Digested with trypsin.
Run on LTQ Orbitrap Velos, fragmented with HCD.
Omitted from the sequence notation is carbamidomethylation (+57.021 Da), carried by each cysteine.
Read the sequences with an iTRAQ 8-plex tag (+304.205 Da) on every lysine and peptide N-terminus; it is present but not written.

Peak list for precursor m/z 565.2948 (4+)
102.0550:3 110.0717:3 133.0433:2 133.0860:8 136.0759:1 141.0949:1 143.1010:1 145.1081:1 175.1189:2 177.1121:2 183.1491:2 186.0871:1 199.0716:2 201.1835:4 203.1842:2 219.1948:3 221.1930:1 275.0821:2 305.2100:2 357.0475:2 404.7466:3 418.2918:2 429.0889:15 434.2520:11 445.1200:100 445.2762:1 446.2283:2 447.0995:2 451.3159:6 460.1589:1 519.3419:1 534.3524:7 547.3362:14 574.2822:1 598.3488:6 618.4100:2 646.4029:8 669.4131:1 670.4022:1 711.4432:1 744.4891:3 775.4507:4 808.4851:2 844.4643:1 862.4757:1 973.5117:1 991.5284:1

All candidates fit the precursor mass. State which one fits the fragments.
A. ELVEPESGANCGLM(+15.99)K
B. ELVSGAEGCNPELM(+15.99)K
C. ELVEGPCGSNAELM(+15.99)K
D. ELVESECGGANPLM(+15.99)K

Choice D, ELVESECGGANPLM(+15.99)K. b and y ions matched: 7 for A, 6 for B, 7 for C and 10 for D.

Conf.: 0.99
Peaks accounted for: 102.0550 (Imm-E); 133.0433 (Imm-C(cam)); 186.0871 (GGA internal); 275.0821 (CGG internal); 305.2100 (intact tag); 404.7466 (y4++); 434.2520 (b1); 451.3159 (y1); 519.3419 (a2); 534.3524 (y2-CH4SO); 547.3362 (b2); 598.3488 (y2); 618.4100 (a3); 646.4029 (b3); 744.4891 (y4-CH4SO); 775.4507 (b4); 808.4851 (y4); 844.4643 (b5-H2O); 862.4757 (b5); 973.5117 (b6-H2O); 991.5284 (b6)